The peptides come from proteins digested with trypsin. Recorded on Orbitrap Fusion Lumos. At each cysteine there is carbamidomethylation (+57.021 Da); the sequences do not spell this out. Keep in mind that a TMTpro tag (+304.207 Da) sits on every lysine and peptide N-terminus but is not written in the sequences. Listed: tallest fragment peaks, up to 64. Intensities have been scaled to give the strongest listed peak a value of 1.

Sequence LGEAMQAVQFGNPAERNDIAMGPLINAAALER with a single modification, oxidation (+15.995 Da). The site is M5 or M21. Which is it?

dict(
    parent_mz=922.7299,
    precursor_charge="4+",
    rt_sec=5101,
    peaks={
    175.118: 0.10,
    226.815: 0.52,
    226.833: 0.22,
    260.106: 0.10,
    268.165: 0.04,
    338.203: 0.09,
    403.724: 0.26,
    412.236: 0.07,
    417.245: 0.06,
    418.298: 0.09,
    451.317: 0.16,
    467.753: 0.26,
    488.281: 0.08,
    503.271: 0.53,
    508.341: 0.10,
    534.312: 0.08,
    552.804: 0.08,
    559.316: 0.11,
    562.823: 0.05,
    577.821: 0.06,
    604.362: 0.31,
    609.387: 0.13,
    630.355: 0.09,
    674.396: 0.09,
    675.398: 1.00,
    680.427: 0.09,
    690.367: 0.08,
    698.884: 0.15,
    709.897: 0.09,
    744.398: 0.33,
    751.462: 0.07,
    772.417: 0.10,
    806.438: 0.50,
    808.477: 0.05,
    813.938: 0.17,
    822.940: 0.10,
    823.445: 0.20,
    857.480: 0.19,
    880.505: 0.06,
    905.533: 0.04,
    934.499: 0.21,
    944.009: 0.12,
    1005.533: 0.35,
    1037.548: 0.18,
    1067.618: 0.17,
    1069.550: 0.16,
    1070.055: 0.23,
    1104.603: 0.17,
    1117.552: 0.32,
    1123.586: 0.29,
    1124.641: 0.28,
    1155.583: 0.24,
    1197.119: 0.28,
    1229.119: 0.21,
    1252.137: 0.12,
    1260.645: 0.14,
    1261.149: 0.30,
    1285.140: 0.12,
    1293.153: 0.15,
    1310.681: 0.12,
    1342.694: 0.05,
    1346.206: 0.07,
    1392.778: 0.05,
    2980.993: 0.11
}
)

The modification lies on M21, hence LGEAMQAVQFGNPAERNDIAM(+15.99)GPLINAAALER. b5 at 806.438, b6 at 934.499 and b7 at 1005.533 can be explained by M21 but not by M5.

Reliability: very high, 99%
Peaks accounted for:
  675.40 b4
  806.44 b5
  1005.53 b7
  744.40 y7
  604.36 b3
  1124.64 y11
  1070.06 y20 2+ isotope
  934.50 b6
  857.48 y8
  1037.55 y20-CH4SO 2+
  1104.60 b8
  1067.62 y10
  1069.55 y20 2+
  559.32 y5
  260.11 int(MQ)
  175.12 y1
  630.36 y6
  418.30 b1
  488.28 y4
  534.31 y10 2+
  417.25 y3
  562.82 y11 2+
  268.17 int(GPL)